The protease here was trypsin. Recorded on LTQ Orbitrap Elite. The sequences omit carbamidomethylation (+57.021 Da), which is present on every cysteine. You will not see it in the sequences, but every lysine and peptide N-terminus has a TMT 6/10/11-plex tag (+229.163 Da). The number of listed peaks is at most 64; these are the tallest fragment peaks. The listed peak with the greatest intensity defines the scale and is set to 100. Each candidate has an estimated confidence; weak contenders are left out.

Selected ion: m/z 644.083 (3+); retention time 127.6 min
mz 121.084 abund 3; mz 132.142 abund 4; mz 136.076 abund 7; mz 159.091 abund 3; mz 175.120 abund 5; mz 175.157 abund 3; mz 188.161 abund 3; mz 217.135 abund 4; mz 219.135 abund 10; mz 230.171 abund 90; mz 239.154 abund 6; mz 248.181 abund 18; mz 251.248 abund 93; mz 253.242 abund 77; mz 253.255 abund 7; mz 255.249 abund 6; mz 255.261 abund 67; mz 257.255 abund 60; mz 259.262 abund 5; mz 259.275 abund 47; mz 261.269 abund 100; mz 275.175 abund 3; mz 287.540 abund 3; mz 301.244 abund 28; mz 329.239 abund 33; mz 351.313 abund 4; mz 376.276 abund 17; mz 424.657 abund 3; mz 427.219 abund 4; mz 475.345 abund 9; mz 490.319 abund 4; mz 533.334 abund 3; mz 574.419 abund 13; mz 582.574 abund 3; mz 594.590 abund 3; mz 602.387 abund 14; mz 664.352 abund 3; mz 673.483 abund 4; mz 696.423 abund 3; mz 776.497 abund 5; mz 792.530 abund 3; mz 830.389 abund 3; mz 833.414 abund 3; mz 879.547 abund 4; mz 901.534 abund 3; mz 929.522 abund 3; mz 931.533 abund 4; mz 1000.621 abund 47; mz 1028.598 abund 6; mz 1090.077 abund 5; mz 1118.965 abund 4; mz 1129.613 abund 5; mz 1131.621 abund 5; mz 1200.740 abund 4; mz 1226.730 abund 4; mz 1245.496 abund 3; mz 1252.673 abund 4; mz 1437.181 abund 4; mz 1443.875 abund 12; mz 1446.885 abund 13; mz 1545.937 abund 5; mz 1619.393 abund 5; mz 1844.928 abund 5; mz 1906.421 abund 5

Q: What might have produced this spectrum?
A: VPFKPTEVVVK
Match confidence: firm
Next best: n/a

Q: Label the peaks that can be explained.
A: 230.171 = tag ion, 301.244 = a(1), 329.239 = b(1), 376.276 = y(1), 475.345 = y(2), 574.419 = y(3), 673.483 = y(4), 1000.621 = y(7)

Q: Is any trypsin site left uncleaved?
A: There are none.

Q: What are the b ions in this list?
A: b1.

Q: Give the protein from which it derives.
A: Cep192-like domain-containing protein (MGAL_10B070277, A0A8B6GGQ2), residues 565 to 575.